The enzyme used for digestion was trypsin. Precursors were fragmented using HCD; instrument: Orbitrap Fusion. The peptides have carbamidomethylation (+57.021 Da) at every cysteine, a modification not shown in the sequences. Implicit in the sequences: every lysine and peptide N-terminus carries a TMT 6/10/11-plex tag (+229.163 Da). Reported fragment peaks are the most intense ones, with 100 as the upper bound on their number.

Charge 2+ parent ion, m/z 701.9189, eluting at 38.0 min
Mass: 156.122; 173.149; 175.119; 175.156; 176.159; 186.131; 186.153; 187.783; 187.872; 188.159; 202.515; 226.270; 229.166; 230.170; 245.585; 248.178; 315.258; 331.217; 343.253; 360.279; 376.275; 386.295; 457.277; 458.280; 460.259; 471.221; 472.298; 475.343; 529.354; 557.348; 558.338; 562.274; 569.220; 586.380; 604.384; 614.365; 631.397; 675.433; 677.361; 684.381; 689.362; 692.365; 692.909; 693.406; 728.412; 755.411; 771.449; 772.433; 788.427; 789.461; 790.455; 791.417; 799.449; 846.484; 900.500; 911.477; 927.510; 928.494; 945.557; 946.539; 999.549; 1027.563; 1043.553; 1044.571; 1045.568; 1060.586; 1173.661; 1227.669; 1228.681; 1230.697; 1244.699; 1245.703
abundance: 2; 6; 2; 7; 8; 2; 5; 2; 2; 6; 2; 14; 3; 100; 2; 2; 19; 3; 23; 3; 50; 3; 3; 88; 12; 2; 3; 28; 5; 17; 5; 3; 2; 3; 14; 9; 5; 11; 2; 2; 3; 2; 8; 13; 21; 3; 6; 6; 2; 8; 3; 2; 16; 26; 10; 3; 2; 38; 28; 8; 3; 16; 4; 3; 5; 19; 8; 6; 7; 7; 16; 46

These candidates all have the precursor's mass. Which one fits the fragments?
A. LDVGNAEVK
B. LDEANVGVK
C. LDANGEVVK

The answer is A, LDVGNAEVK. Matching the b and y ions to the spectrum gives 16 for A, 8 for B and 8 for C.

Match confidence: almost certain
What each peak is: y1 +K = 376.28 | y2 +V = 475.34 | y3 +E = 604.38 | y4 +A = 675.43 | y5 +N = 789.46 | y6 +G = 846.48 | y7 +V = 945.56 | y8 +D = 1060.59 | b1 +L = 343.25 | b2 +D = 458.28 | b3 +V = 557.35 | b4 +G = 614.37 | b5 +N = 728.41 | b6 +A = 799.45 | b7 +E = 928.49 | b8 +V = 1027.56 | y3-H2O = 586.38 | y5-H2O = 771.45 | y5-NH3 = 772.43 | y8-NH3 = 1043.55 | b7-NH3 = 911.48 | a1 = 315.26 | a3 = 529.35 | a7 = 900.50 | precursor-H2O^2 = 692.91 | precursor-NH3^2 = 693.41 | cleaved tag = 230.17